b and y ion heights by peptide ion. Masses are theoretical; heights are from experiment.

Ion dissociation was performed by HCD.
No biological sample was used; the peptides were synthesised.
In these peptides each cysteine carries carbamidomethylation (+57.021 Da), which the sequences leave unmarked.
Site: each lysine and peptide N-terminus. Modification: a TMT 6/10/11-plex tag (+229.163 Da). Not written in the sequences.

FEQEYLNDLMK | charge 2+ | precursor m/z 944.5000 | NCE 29
376.276 (55) = y1
377.239 (29) = b1
506.281 (47) = b2
507.316 (28) = y2
620.400 (100) = y3
634.340 (22) = b3
735.427 (18) = y4
763.382 (42) = b4
849.470 (30) = y5
926.446 (36) = b5
962.554 (26) = y6
1039.530 (24) = b6
1125.618 (33) = y7
1153.573 (11) = b7
1254.660 (15) = y8
1268.600 (64) = b8
1381.684 (19) = b9
1382.719 (25) = y9
1511.761 (17) = y10
1512.724 (23) = b10

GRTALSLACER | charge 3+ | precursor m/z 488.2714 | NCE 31
175.119 (100) = y1
222.150 (24) = b2²⁺
268.118 (3) = y4²⁺
272.674 (13) = b3²⁺
287.192 (2) = b1
304.162 (7) = y2
308.192 (9) = b4²⁺
324.660 (5) = y5²⁺
364.734 (13) = b5²⁺
368.176 (2) = y6²⁺
408.250 (19) = b6²⁺
424.718 (1) = y7²⁺
443.293 (2) = b2
464.192 (19) = y3
464.793 (34) = b7²⁺
500.311 (63) = b8²⁺
535.229 (57) = y4
580.326 (41) = b9²⁺
644.848 (63) = b10²⁺
648.313 (28) = y5
735.345 (58) = y6
815.494 (3) = b6
848.429 (13) = y7
919.467 (11) = y8
928.578 (2) = b7
999.615 (3) = b8
1020.514 (6) = y9

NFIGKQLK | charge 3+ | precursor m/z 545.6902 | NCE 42
344.213 (100) = b1
376.276 (85) = y1
487.842 (8) = y4²⁺
489.360 (41) = y2
491.282 (74) = b2
509.826 (19) = b5²⁺
516.352 (44) = y5²⁺
572.895 (27) = y6²⁺
573.855 (27) = b6²⁺
604.366 (36) = b3
617.418 (28) = y3
630.397 (12) = b7²⁺
646.429 (30) = y7²⁺
661.387 (15) = b4
974.676 (2) = y4
1031.698 (11) = y5
1144.782 (2) = y6

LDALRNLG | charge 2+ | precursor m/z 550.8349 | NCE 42
189.123 (10) = y2
303.166 (4) = y3
343.254 (21) = b1
399.755 (39) = b5²⁺
456.777 (18) = b6²⁺
458.281 (86) = b2
513.319 (3) = b7²⁺
529.318 (93) = b3
572.352 (7) = y5
642.402 (38) = b4
643.389 (100) = y6
758.416 (23) = y7
798.503 (1) = b5

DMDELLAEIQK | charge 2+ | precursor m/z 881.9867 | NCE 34
345.197 (55) = b1
376.276 (73) = y1
476.238 (20) = b2
504.334 (62) = y2
591.265 (100) = b3
617.418 (49) = y3
720.307 (51) = b4
746.461 (32) = y4
817.498 (49) = y5
833.391 (53) = b5
930.582 (27) = y6
946.475 (40) = b6
1017.512 (23) = b7
1043.666 (13) = y7
1146.555 (31) = b8
1172.709 (20) = y8
1259.639 (12) = b9
1287.736 (5) = y9
1387.698 (4) = b10
1418.776 (4) = y10